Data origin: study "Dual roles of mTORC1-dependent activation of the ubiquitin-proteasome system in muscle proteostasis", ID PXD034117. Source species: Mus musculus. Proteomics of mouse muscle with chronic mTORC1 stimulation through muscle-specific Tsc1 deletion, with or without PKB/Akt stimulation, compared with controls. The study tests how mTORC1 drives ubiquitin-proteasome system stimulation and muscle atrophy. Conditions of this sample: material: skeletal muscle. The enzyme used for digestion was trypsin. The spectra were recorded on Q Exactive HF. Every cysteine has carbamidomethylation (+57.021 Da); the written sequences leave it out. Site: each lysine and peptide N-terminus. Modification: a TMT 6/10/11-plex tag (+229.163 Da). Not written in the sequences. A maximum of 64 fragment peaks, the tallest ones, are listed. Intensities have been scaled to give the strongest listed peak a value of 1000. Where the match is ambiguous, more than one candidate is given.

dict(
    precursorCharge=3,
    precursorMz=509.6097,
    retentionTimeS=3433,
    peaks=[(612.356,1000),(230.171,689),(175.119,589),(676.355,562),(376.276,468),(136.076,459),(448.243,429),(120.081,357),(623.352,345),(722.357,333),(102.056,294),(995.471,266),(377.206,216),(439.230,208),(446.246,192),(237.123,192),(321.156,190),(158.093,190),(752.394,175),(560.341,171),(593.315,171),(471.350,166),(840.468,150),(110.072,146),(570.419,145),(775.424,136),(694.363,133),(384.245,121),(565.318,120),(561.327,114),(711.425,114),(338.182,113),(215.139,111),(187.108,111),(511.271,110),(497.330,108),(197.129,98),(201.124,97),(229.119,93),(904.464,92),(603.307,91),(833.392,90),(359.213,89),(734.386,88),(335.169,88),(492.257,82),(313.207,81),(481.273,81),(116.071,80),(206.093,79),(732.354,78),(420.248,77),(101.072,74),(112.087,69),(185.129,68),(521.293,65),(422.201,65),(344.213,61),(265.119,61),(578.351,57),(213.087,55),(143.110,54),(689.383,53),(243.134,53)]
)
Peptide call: M[Oxidation]ALDVEIATYR (prob. 0.99)
Modifications: oxidation on M1
Formula: C64[13C]4H112N15[15N]O21S
Monoisotopic mass: 1525.8013 Da
Precursor error: +3.9 ppm
Intensity explained: 58%
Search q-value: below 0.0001
Protein: Desmin (Des, P31001)
Protein positions: 395-405
Taxon: Mus musculus
Neutral mass: 1525.807 Da
Stretches of unproven order: I7-A8
Fragment annotation: b4-CH4SO = 612.356; cleaved tag = 230.171; y1 = 175.119; b4 = 676.355; immonium Y = 136.076; b2 = 448.243; y5 = 623.352; immonium E = 102.056; b1 = 377.206; y3 = 439.230; y2-NH3 = 321.156; y1-NH3 = 158.093; y6 = 752.394; b6-CH4SO = 840.468; b5 = 775.424; b2-CH4SO = 384.245; b3 = 561.327; b5-CH4SO = 711.425; y2 = 338.182; b3-CH4SO = 497.330; b6 = 904.464; y6-H2O = 734.386; y4-H2O = 492.257; a2 = 420.248; immonium R-NH3 = 112.087; y3-NH3 = 422.201